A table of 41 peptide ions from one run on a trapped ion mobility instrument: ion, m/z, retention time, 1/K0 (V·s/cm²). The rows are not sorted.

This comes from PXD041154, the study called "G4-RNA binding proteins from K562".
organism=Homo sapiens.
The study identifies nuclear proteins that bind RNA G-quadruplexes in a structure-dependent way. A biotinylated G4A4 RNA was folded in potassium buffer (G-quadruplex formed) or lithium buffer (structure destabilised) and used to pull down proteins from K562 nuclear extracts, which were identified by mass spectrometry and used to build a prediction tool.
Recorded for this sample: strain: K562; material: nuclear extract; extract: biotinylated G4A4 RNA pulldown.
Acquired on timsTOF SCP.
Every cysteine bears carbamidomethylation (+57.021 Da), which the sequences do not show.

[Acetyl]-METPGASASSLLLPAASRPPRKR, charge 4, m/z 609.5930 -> 1/K0 0.923, RT 26.1 min
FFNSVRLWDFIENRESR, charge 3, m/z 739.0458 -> 1/K0 0.935, RT 37.9 min
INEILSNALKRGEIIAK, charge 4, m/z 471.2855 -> 1/K0 0.798, RT 28.6 min
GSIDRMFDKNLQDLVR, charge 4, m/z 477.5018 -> 1/K0 0.791, RT 31.1 min
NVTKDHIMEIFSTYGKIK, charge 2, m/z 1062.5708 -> 1/K0 1.180, RT 30.6 min
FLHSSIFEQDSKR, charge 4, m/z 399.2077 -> 1/K0 0.716, RT 18.8 min
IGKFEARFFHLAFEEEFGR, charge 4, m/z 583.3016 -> 1/K0 0.853, RT 35.5 min
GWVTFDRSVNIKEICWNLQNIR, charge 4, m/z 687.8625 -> 1/K0 0.889, RT 38.4 min
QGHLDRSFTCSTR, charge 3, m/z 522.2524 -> 1/K0 0.791, RT 11.4 min
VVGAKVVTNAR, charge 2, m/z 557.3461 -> 1/K0 0.909, RT 10.1 min
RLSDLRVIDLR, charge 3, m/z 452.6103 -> 1/K0 0.768, RT 23.9 min
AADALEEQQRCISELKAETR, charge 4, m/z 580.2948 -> 1/K0 0.821, RT 22.8 min
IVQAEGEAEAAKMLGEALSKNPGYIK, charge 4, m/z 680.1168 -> 1/K0 0.929, RT 35.7 min
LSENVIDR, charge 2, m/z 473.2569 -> 1/K0 0.811, RT 16.0 min
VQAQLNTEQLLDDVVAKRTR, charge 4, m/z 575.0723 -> 1/K0 0.811, RT 31.2 min
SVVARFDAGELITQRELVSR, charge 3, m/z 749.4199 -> 1/K0 0.980, RT 28.7 min
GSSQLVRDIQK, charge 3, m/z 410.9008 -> 1/K0 0.673, RT 14.5 min
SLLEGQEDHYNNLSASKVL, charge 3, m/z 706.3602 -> 1/K0 0.881, RT 26.7 min
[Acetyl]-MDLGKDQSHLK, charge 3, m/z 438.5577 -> 1/K0 0.719, RT 17.3 min
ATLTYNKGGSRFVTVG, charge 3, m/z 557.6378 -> 1/K0 0.766, RT 20.0 min
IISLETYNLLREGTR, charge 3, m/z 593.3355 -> 1/K0 0.865, RT 31.4 min
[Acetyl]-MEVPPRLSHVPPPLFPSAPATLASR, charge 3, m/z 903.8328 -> 1/K0 1.019, RT 34.5 min
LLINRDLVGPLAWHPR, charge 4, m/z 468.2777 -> 1/K0 0.774, RT 31.0 min
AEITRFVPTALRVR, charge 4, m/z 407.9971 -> 1/K0 0.754, RT 25.3 min
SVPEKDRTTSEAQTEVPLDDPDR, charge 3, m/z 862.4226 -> 1/K0 1.063, RT 23.6 min
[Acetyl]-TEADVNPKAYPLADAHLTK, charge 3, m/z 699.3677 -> 1/K0 0.986, RT 24.4 min
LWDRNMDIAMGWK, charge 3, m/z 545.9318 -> 1/K0 0.745, RT 31.9 min
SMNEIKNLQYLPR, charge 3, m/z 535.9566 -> 1/K0 0.821, RT 25.6 min
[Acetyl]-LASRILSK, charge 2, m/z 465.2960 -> 1/K0 0.797, RT 19.1 min
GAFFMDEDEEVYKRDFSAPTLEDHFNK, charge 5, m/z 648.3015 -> 1/K0 0.913, RT 31.9 min
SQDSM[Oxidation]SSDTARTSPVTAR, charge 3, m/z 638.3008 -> 1/K0 0.843, RT 9.4 min
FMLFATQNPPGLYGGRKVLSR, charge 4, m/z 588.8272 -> 1/K0 0.819, RT 29.8 min
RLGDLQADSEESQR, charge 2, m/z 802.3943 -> 1/K0 1.010, RT 14.4 min
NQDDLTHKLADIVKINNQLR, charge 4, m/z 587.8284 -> 1/K0 0.864, RT 31.0 min
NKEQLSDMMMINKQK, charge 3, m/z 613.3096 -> 1/K0 0.878, RT 19.8 min
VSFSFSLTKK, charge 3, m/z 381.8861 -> 1/K0 0.693, RT 25.3 min
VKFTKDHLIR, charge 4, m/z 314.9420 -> 1/K0 0.658, RT 12.4 min
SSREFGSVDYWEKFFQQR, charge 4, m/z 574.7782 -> 1/K0 0.841, RT 37.7 min
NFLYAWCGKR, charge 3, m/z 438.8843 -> 1/K0 0.737, RT 26.4 min
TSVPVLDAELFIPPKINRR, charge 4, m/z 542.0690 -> 1/K0 0.820, RT 32.9 min
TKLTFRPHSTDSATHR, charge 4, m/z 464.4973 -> 1/K0 0.761, RT 8.9 min